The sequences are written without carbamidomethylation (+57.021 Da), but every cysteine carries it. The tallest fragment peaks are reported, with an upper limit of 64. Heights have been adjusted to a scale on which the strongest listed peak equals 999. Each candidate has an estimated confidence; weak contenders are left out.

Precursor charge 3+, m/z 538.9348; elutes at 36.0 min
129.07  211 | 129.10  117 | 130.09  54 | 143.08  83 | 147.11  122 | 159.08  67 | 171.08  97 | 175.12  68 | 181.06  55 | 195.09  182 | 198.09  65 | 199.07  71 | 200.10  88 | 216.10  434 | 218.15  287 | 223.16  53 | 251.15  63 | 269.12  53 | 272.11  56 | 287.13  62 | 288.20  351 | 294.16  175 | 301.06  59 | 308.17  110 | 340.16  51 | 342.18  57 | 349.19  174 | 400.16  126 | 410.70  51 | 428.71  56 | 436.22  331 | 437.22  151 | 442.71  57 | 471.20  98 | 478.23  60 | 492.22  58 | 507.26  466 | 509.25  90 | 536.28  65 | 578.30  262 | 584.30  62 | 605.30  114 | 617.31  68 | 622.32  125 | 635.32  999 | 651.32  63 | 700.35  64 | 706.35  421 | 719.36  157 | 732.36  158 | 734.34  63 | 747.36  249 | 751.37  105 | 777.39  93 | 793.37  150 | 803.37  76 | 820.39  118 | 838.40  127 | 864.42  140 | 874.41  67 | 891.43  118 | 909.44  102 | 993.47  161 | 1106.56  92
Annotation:
* 147.11 = y1 +K
* 218.15 = y2 +A
* 349.19 = y3 +M
* 436.22 = y4 +S
* 507.26 = y5 +A
* 578.30 = y6 +A
* 635.32 = y7 +G
* 706.35 = y8 +A
* 777.39 = y9 +A
* 864.42 = y10 +S
* 993.47 = y11 +E
* 1106.56 = y12 +L
* 700.35 = y15^2 +VGH
* 216.10 = b2 +TN
* 509.25 = b5 +VGH
* 622.32 = b6 +L
* 751.37 = b7 +E
* 838.40 = b8 +S
* 909.44 = b9 +A
* 129.10 = y1-18
* 130.09 = y1-17
* 617.31 = y7-18
* 198.09 = b2-18
* 199.07 = b2-17
* 492.22 = b5-17
* 605.30 = b6-17
* 734.34 = b7-17
* 820.39 = b8-18
* 410.70 = b8-18^2
* 891.43 = b9-18
* 129.07 = int AG
* 143.08 = int AA
* 159.08 = int SA
* 195.09 = int GH
* 200.10 = int AAG
* 223.16 = int HL-28
* 251.15 = int HL
* 287.13 = int SAAG
* 294.16 = int VGH
* 308.17 = int GHL
* 437.22 = int GHLE
Proposed peptides:
1) TNVGHLESAAGAASMAK - near certain, 99%
Modified residues: none; Error: -0.4 ppm; Backbone bonds with an ion: 13 of 16; Protein match: Polyketide synthase Pks13 (pks13, I6X8D2); Position in protein: 459-475; Species: Mycobacterium tuberculosis; Neutral mass: 1613.783 Da

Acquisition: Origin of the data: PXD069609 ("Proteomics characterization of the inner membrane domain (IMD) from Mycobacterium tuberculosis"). The sample derives from Mycobacterium tuberculosis TBR27. Conditions of this sample: material: inner membrane domain fraction; medium: Middlebrook 7H9 with OADC. Proteins were proteolysed with trypsin. Acquisition was done on Q Exactive.